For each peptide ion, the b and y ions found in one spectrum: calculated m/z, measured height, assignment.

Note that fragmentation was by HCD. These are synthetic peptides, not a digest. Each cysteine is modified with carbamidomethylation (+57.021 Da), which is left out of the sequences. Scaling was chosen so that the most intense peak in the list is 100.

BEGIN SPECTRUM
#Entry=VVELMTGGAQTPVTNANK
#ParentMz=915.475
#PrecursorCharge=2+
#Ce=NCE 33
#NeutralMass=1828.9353
# peak_mz	INTENSITY	Annotation
147.113	5	y(1)
199.144	67	b(2)
261.156	15	y(2)
328.187	98	b(3)
332.193	13	y(3)
441.271	37	b(4)
446.236	22	y(4)
547.283	47	y(5)
572.311	7	b(5)
646.352	3	y(6)
673.359	4	b(6)
695.343	5	y(14)++
730.380	2	b(7)
743.405	100	y(7)
787.402	4	b(8)
844.452	34	y(8)
858.439	4	b(9)
972.511	14	y(9)
986.498	1	b(10)
1043.548	12	y(10)
1087.545	2	b(11)
1100.569	19	y(11)
1157.591	47	y(12)
1258.639	48	y(13)
1283.666	1	b(13)
1389.679	20	y(14)
1502.763	4	y(15)
1631.806	2	y(16)
END SPECTRUM

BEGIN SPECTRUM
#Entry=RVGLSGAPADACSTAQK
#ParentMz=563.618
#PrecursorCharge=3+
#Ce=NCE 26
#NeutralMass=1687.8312
# peak_mz	INTENSITY	Annotation
147.113	4	y(1)
275.171	2	y(2)
321.190	7	b(7)++
346.208	3	y(3)
347.663	3	y(6)++
369.716	8	b(8)++
383.182	2	y(7)++
405.235	2	b(9)++
426.282	2	b(4)
447.256	4	y(4)
462.749	5	b(10)++
498.267	4	b(11)++
513.314	2	b(5)
524.740	85	y(10)++
534.288	11	y(5)
560.259	2	y(11)++
570.336	23	b(6)
578.282	1	b(12)++
641.373	100	b(7)
694.319	20	y(6)
765.356	13	y(7)
809.463	5	b(9)
880.383	26	y(8)
924.490	8	b(10)
951.420	13	y(9)
995.527	4	b(11)
1048.473	16	y(10)
END SPECTRUM

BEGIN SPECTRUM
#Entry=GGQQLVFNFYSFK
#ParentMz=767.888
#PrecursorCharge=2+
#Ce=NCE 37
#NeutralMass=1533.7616
# peak_mz	INTENSITY	Annotation
115.050	45	b(2)
147.113	40	y(1)
243.109	97	b(3)
294.181	46	y(2)
371.167	32	b(4)
381.213	100	y(3)
484.251	18	b(5)
526.266	10	y(8)++
544.277	80	y(4)
583.320	5	b(6)
691.345	41	y(5)
739.377	2	y(12)++
805.388	40	y(6)
952.456	76	y(7)
1051.525	52	y(8)
1164.609	21	y(9)
1292.667	4	y(10)
END SPECTRUM

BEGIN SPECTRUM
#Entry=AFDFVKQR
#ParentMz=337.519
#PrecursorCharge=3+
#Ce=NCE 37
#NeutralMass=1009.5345
# peak_mz	INTENSITY	Annotation
175.119	100	y(1)
303.178	11	y(2)
339.208	3	y(5)++
431.272	34	y(3)
530.341	26	y(4)
677.409	14	y(5)
792.436	8	y(6)
END SPECTRUM

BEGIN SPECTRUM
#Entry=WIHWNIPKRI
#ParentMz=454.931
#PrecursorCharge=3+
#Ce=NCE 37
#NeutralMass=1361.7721
# peak_mz	INTENSITY	Annotation
132.102	2	y(1)
257.179	11	y(4)++
288.203	7	y(2)
416.298	17	y(3)
437.230	18	b(3)
463.782	2	y(7)++
513.351	100	y(4)
532.312	10	y(8)++
623.309	3	b(4)
626.435	9	y(5)
737.352	3	b(5)
740.478	32	y(6)
926.557	38	y(7)
END SPECTRUM

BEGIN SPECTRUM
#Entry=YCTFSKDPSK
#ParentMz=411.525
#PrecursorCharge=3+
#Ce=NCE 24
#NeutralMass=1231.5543
# peak_mz	INTENSITY	Annotation
147.113	14	y(1)
166.102	1	y(3)++
223.616	2	y(4)++
234.145	10	y(2)
287.663	2	y(5)++
324.101	19	b(2)
331.198	100	y(3)
394.176	1	b(6)++
404.714	6	y(7)++
425.149	4	b(3)
446.225	13	y(4)
451.689	23	b(7)++
455.237	36	y(8)++
500.216	1	b(8)++
535.253	87	y(9)++
574.320	5	y(5)
661.352	20	y(6)
808.420	11	y(7)
902.371	3	b(7)
909.468	2	y(8)
END SPECTRUM

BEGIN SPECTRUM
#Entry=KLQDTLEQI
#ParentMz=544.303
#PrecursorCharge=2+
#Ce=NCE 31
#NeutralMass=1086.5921
# peak_mz	INTENSITY	Annotation
132.102	55	y(1)
260.160	24	y(2)
293.663	4	b(5)++
370.245	23	b(3)
414.727	7	b(7)++
485.272	25	b(4)
586.320	45	b(5)
699.404	99	b(6)
828.446	100	b(7)
956.505	38	b(8)
END SPECTRUM

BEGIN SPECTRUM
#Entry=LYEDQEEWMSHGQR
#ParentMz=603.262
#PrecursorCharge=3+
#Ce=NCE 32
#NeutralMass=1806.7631
# peak_mz	INTENSITY	Annotation
175.119	19	y(1)
277.155	42	b(2)
292.649	6	y(5)++
303.178	8	y(2)
358.169	6	y(6)++
360.199	59	y(3)
406.197	4	b(3)
451.208	15	y(7)++
497.258	42	y(4)
515.730	13	y(8)++
521.224	2	b(4)
580.251	16	y(9)++
584.290	100	y(5)
644.280	20	y(10)++
649.283	2	b(5)
701.794	54	y(11)++
715.330	83	y(6)
766.315	77	y(12)++
847.847	42	y(13)++
901.410	76	y(7)
1030.452	48	y(8)
1159.495	33	y(9)
1287.553	5	y(10)
1402.580	6	y(11)
END SPECTRUM

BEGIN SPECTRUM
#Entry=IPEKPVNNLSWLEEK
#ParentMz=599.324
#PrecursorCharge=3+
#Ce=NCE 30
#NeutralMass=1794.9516
# peak_mz	INTENSITY	Annotation
147.113	8	y(1)
211.144	6	b(2)
276.155	15	y(2)
340.187	1	b(3)
389.727	1	b(7)++
405.198	12	y(3)
446.748	13	b(8)++
468.282	1	b(4)
503.290	3	b(9)++
518.282	18	y(4)
664.403	2	b(6)
664.846	10	y(11)++
704.361	30	y(5)
728.893	26	y(12)++
778.446	5	b(7)
791.393	97	y(6)
793.415	14	y(13)++
841.941	100	y(14)++
892.489	12	b(8)
904.477	14	y(7)
1018.520	7	y(8)
1132.563	6	y(9)
1231.632	1	y(10)
1278.684	1	b(11)
1328.684	36	y(11)
END SPECTRUM

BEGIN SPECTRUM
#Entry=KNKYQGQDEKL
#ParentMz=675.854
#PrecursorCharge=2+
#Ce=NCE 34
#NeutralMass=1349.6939
# peak_mz	INTENSITY	Annotation
243.145	70	b(2)
260.197	100	y(2)
371.240	75	b(3)
389.239	50	y(3)
534.303	25	b(4)
610.307	70	b(10)++
662.362	40	b(5)
689.346	75	y(6)
817.405	25	y(7)
962.469	90	b(8)
980.468	80	y(8)
1091.512	90	b(9)
1108.563	60	y(9)
1222.606	55	y(10)
END SPECTRUM

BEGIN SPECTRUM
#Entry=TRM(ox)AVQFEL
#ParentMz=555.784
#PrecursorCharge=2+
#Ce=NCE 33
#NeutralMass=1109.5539
# peak_mz	INTENSITY	Annotation
132.102	24	y(1)
238.618	2	b(4)++
258.156	2	b(2)
261.145	5	y(2)
288.152	9	b(5)++
352.181	16	b(6)++
408.213	4	y(3)
425.716	8	b(7)++
476.229	17	b(4)
575.297	59	b(5)
703.356	100	b(6)
850.424	43	b(7)
979.467	18	b(8)
END SPECTRUM

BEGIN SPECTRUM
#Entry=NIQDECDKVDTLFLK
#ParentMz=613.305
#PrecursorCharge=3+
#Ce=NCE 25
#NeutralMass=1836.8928
# peak_mz	INTENSITY	Annotation
147.113	6	y(1)
228.134	18	b(2)
260.197	4	y(2)
356.193	2	b(3)
407.265	5	y(3)
520.349	2	y(4)
539.811	1	y(9)++
619.826	4	y(10)++
621.397	6	y(5)
684.347	7	y(11)++
736.424	7	y(6)
741.861	28	y(12)++
805.890	100	y(13)++
835.492	5	y(7)
862.432	4	y(14)++
963.587	1	y(8)
1078.614	2	y(9)
END SPECTRUM